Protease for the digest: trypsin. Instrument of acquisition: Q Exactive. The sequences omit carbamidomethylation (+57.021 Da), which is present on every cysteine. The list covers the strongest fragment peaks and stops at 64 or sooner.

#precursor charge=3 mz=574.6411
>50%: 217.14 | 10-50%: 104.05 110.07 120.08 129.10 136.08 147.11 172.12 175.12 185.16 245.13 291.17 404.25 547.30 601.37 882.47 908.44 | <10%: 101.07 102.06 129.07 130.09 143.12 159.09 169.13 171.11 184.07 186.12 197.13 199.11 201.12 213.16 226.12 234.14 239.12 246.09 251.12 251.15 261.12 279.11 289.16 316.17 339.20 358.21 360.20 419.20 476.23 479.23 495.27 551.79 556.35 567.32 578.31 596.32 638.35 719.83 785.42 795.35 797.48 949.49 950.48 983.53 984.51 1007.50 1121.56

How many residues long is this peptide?
A total of 15 residues.

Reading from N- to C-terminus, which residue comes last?
Lysine (K).

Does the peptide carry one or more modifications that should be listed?
No, there is none to report.

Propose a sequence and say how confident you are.
MIPFIHTPFAYLGSK
Match confidence: 0.99
Not ruled out: none

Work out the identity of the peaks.
147.11 is y1, 234.14 is y2, 291.17 is y3, 404.25 is y4, 567.32 is y5, 638.35 is y6, 785.42 is y7, 882.47 is y8, 983.53 is y9, 245.13 is b2, 578.31 is b10^2, 129.10 is y1-18, 130.09 is y1-17, 551.79 is y10-18^2, 217.14 is a2, 143.12 is internal LG-28, 171.11 is internal LG, 199.11 is internal TP, 239.12 is internal HT, 251.15 is internal IH, 316.17 is internal PFA, 358.21 is internal IPF, 479.23 is internal PFAY, 495.27 is internal PFIH, 596.32 is internal PFIHT, 104.05 is immonium M, 110.07 is immonium H, 120.08 is immonium F, 136.08 is immonium Y

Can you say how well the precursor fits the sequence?
Calc. m/z 574.6410, error +0.2 ppm.

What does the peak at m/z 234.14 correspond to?
What appears at m/z 234.14 is y2, namely the last 2 residues (SK), charge 1+.